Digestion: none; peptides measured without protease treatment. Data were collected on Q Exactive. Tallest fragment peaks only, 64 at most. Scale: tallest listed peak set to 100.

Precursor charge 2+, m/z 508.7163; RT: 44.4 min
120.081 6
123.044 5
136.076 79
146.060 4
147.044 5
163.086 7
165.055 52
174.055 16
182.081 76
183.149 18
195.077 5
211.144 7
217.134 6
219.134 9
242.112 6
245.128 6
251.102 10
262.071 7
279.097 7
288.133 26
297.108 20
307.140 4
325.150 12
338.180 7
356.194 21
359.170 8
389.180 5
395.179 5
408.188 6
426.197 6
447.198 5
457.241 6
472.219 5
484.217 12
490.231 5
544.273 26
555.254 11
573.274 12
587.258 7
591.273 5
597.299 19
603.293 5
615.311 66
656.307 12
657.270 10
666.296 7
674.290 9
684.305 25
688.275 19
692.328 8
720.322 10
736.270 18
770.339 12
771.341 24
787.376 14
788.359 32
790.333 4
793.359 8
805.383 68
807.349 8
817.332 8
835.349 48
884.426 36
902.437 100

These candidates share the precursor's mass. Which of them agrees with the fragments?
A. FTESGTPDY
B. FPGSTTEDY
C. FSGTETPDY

B
Looking at matched b and y ions, we get 4 for A, 8 for B and 4 for C.

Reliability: near certain, 98%
Assignments: {"y1": 182.08, "y2": 297.11, "b2": 245.13, "b4": 389.18, "b5": 490.23, "b6": 591.27, "b7": 720.32, "b8": 835.35, "y2-H2O": 279.10, "b5-H2O": 472.22, "b6-H2O": 573.27, "b8-H2O": 817.33, "a2": 217.13, "a7": 692.33, "a8": 807.35, "int(PGS)": 242.11, "immonium F": 120.08, "immonium Y": 136.08}